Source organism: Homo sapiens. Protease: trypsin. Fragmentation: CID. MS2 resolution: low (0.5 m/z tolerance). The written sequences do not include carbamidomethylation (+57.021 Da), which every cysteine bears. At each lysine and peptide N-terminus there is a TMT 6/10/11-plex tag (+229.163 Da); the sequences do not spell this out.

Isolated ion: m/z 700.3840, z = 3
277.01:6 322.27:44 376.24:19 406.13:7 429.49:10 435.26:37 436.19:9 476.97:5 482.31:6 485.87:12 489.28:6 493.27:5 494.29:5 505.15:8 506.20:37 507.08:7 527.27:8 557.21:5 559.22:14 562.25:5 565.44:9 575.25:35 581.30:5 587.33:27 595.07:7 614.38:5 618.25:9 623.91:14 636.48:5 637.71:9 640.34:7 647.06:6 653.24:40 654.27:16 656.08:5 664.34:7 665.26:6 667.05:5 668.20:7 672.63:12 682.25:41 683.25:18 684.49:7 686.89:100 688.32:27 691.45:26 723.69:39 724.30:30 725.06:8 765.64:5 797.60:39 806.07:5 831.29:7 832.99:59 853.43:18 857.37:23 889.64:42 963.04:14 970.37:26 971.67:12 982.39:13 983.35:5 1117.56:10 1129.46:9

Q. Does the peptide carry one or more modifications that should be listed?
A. No.

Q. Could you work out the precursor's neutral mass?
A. The calculation (m/z − 1.00728) × 3 returns 2098.130 Da.

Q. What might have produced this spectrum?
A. IAISNELFEEAFAIFR
P(correct): 0.99

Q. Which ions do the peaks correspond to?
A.
322.27 → y2
435.26 → y3
436.19 → y3 13C
485.87 → b7++
489.28 → y4-NH3
506.20 → y4
507.08 → y4 13C
527.27 → b3
559.22 → b8++
565.44 → y9++
614.38 → b4
623.91 → b9++
653.24 → y5
654.27 → y5 13C
688.32 → b10++
723.69 → b11++
724.30 → y6
797.60 → b12++
832.99 → b13++
853.43 → y7
857.37 → b6
889.64 → b14++
963.04 → b15++
970.37 → b7
982.39 → y8
983.35 → y8 13C
1117.56 → b8
1129.46 → y9